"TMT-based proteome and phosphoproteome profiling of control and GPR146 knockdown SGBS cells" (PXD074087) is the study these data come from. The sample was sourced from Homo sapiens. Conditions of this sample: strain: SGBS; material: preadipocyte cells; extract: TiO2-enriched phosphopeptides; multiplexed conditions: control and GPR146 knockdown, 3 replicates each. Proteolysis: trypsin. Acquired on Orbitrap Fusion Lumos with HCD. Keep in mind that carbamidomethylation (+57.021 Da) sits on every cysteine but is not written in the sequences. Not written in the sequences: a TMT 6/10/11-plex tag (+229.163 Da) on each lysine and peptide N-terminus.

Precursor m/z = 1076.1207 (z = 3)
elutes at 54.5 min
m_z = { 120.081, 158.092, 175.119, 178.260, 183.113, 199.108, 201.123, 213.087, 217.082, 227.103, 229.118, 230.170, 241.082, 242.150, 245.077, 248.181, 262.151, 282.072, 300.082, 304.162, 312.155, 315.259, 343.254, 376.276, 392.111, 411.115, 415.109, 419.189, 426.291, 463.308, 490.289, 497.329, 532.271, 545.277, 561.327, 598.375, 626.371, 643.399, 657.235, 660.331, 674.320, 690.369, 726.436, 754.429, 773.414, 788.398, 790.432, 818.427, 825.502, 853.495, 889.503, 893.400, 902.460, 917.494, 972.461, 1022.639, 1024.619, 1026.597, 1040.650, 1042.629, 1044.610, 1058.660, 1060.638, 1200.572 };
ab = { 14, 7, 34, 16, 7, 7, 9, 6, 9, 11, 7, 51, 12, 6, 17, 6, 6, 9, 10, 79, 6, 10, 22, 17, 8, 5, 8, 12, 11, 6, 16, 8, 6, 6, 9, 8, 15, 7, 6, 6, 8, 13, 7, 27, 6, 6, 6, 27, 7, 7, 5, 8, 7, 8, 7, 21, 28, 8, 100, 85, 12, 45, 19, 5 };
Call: LM[Oxidation]AEQVM[Oxidation]EDEFDLDS[Phospho]DDELQIDER
Chance of being right: 99%
Modifications: oxidation on M2, oxidation on M7 and phosphorylation on S15; Formula: C127[13C]4H206N30[15N]O57PS2; Precursor error: -1.7 ppm; Intensity explained: 42%; Cleavages seen: 13 of 23; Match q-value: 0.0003; Source protein: Histone lysine demethylase PHF8 (PHF8, Q9UPP1); Residues: 637-660; Observed mass: 3225.340 Da
Assignments:
175.119 → y1
304.162 → y2
419.189 → y3
532.271 → y4
660.331 → y5
773.414 → y6
902.460 → y7
343.254 → b1
490.289 → b2
561.327 → b3
690.369 → b4
818.427 → b5
917.494 → b6
158.092 → y1-NH3
426.291 → b2-CH4SO
497.329 → b3-CH4SO
626.371 → b4-CH4SO
754.429 → b5-CH4SO
853.495 → b6-CH4SO
315.259 → a1
790.432 → a5
889.503 → a6
392.111 → internal M[Oxidation]ED
120.081 → imm F
230.170 → cleaved tag